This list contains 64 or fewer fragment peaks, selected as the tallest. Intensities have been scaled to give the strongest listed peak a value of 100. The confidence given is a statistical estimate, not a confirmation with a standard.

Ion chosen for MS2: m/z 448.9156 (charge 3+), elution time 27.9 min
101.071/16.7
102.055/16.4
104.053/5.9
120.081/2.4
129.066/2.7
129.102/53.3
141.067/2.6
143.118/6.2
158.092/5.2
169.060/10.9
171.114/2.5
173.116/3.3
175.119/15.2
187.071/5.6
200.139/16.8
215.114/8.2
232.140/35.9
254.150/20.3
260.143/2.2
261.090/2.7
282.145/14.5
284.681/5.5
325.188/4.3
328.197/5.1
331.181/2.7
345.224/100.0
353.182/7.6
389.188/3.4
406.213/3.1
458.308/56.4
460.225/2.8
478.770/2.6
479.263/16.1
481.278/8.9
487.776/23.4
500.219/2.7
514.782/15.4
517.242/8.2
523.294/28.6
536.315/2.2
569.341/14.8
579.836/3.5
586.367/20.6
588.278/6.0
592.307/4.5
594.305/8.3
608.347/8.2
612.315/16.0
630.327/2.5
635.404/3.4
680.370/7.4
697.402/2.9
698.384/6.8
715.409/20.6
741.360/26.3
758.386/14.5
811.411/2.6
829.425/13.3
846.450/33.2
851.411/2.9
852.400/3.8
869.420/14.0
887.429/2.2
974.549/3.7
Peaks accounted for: imm(Q) (101.071), a1 (102.055), imm(M) (104.053), int GI-CO (143.118), y1-NH3 (158.092), b2-H2O (169.060), int GI (171.114), y3++ (173.116), y1 (175.119), b2 (187.071), int AK (200.139), y2-NH3 (215.114), y2 (232.140), int KM (260.143), int ME (261.090), b3-H2O (282.145), y3-NH3 (328.197), int AKM (331.181), y3 (345.224), b4-H2O (353.182), y4 (458.308), int AKME (460.225), y8-H2O++ (478.770), y8-NH3++ (479.263), b5-H2O (481.278), y8++ (487.776), y9-NH3++ (514.782), int KMEQ (517.242), y9++ (523.294), y5-NH3 (569.341), y10++ (579.836), y5 (586.367), y11++ (608.347), b6-H2O (612.315), b6 (630.327), y6-H2O (697.402), y6-NH3 (698.384), y6 (715.409), b7-H2O (741.360), y7-NH3 (829.425), y7 (846.450), b8-H2O (869.420), b8 (887.429), y8 (974.549)
Plausible peptides: {"EGIAKMEQILGR": "near certain, 99%"}
Monoisotopic mass: 1343.7231 Da
Precursor mass error: +1.4 ppm
Cleavages seen: 11 of 11
Precursor neutral mass: 1343.725 Da
Order not shown by the fragments: none

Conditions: Source organism: Akkermansia muciniphila ATCC BAA-835. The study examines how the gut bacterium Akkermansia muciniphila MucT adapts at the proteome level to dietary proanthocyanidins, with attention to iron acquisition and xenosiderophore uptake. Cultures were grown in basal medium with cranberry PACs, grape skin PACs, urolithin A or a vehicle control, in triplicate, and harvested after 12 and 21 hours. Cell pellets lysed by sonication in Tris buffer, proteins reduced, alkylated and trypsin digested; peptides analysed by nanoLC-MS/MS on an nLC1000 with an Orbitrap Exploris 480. Experimental condition: strain: MucT (ATCC BAA-835); material: cells; medium: basal medium; treatment: vehicle control; time: 21 h. Digestion enzyme: trypsin. How were the spectra acquired? On Orbitrap Exploris 480, using HCD.